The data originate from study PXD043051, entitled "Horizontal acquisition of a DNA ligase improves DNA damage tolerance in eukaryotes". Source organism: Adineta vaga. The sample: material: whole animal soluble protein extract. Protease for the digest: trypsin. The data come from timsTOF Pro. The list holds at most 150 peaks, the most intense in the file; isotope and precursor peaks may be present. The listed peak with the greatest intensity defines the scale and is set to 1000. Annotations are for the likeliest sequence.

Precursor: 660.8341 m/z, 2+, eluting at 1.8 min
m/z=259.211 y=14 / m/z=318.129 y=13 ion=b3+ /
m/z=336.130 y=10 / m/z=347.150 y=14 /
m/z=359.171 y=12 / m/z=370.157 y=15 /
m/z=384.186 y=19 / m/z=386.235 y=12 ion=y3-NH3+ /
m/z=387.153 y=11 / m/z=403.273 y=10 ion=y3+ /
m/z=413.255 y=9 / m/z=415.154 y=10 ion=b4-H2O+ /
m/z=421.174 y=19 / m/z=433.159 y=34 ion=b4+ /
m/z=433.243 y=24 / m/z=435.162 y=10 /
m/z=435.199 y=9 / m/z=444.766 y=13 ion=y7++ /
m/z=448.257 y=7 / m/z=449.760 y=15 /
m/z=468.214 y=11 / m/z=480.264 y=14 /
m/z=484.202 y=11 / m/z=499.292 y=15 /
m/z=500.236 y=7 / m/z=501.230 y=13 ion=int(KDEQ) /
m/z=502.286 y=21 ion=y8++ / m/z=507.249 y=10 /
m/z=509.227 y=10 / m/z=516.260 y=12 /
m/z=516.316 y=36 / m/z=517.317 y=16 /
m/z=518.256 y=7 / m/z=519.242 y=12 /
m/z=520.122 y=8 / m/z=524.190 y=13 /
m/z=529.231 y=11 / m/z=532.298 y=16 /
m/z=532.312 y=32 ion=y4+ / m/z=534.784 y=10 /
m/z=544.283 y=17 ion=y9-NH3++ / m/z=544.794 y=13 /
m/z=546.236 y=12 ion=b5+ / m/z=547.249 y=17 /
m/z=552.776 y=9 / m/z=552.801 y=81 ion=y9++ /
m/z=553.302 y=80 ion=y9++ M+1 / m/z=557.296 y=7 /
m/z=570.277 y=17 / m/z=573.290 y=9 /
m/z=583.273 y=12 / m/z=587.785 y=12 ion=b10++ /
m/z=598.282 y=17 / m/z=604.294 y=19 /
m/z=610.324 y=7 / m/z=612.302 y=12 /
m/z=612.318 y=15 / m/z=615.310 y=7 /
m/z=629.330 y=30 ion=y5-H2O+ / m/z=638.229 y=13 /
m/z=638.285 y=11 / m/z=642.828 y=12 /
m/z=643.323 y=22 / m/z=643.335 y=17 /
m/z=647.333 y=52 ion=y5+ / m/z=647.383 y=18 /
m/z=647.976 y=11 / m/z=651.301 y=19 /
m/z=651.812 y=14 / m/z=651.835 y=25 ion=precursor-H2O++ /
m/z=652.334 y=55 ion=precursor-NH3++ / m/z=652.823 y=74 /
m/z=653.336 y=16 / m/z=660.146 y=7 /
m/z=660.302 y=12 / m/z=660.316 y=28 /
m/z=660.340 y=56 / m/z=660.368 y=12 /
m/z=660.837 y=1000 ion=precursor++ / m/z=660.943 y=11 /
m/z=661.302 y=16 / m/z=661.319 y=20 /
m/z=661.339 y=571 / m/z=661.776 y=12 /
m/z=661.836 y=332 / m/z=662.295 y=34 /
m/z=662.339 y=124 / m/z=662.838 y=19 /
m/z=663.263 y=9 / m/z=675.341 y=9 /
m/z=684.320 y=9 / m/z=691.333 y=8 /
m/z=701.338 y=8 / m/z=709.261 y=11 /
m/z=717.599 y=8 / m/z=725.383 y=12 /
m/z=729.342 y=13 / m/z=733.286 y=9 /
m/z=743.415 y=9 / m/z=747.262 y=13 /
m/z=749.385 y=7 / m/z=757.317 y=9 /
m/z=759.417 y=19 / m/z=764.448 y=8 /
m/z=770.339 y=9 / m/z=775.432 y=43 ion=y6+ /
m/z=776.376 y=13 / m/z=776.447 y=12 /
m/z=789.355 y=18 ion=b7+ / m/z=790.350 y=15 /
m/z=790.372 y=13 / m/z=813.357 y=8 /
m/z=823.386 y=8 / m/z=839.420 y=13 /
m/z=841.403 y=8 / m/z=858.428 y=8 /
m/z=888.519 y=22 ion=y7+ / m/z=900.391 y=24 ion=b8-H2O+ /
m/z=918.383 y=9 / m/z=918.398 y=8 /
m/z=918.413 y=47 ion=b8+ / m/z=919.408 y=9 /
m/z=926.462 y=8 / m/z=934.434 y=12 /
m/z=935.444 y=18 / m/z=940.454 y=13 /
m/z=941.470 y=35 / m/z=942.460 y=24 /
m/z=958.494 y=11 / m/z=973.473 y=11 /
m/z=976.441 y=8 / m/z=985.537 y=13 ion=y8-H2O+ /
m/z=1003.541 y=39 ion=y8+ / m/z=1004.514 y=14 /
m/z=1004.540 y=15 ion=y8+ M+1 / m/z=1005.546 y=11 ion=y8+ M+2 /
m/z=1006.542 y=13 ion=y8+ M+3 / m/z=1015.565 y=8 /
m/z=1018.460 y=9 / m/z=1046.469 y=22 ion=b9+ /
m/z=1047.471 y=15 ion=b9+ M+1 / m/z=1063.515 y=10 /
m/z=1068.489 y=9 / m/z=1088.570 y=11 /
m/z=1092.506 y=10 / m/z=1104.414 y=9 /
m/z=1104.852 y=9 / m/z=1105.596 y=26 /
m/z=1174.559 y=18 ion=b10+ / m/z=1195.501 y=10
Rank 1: SETDLKDEQKK
Assignment confidence: 0.99
Mods: none
Matched intensity: 41%
Backbone bonds with an ion: 9 of 10
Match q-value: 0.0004
Protein match: RNA helicase (XAT740_LOCUS59535, A0A816GNS5)
Residues: 335-345